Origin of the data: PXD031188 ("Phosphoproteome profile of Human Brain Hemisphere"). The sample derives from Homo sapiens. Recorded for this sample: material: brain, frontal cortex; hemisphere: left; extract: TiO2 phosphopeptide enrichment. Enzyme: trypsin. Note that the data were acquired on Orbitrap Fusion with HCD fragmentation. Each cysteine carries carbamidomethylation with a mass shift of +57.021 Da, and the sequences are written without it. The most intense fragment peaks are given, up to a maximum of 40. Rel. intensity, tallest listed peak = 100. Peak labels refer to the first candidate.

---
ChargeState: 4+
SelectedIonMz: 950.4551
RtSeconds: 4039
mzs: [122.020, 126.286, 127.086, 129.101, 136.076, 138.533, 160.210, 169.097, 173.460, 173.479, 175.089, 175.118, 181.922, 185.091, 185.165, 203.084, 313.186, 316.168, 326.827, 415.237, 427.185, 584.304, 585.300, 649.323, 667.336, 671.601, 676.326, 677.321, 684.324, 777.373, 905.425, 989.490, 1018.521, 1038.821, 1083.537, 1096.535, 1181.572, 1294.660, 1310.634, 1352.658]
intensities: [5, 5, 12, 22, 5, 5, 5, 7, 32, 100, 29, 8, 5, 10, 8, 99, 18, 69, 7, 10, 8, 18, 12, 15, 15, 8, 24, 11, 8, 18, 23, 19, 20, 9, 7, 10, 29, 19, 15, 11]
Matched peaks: 175.118 y1 +R; 676.326 y6; 777.373 y7 +T; 905.425 y8 +Q; 1018.521 y9 +L; 1181.572 y10 +Y; 1294.660 y11 +L; 989.490 y17 2+; 1083.537 y19 2+ +ST; 1310.634 y23 2+; 203.084 b2 +AM; 316.168 b3 +I; 415.237 b4 +V; 1352.658 y24-NH3 2+; 175.089 a2; 169.097 int PA; 185.091 int PS; 313.186 int PSK; 427.185 int PAEE; 684.324 int PAEEEK; 136.076 imm Y
Best match: AMIVPSS(+79.97)PSKTPEEVSTPAEEEKLYLQTPTSSER
Conf.: 50%
Alternatives: AMIVPSSPSKT(+79.97)PEEVSTPAEEEKLYLQTPTSSER, probability 15%; AMIVPS(+79.97)SPSKTPEEVSTPAEEEKLYLQTPTSSER, probability 15%; AMIVPSSPS(+79.97)KTPEEVSTPAEEEKLYLQTPTSSER, probability 10%